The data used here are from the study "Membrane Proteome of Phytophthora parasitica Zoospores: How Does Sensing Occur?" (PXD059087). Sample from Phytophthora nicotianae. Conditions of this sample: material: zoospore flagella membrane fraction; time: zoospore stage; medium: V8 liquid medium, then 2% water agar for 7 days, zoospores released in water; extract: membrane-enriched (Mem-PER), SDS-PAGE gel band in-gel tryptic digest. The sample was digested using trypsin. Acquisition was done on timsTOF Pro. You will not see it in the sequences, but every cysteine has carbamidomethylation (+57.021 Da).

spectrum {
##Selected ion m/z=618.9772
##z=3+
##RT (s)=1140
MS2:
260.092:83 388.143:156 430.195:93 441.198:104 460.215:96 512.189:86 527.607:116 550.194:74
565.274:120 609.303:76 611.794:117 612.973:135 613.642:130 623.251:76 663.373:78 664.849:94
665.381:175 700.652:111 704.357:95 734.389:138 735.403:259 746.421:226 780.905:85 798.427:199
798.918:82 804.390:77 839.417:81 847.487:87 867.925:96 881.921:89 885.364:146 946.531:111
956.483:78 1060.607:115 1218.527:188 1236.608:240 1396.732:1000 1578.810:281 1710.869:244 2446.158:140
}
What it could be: {"SGDQAANAGHVTLLNQMK": 0.90}
PTMs: none | Molecular formula: C76H127N25O27S | Calculated monoisotopic mass: 1853.9054 Da | Precursor mass error: +2.4 ppm | Bond coverage: 8 of 17 | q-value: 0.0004 | Measured neutral mass: 1853.910 Da
Matched peaks:
260.092: b3
388.143: b4
611.794: b13++
612.973: prec-H2O+++
734.389: y14++
746.421: y6
798.427: y15++
847.487: y7
946.531: y8
1396.732: y13
1578.810: y15-NH3
1710.869: y16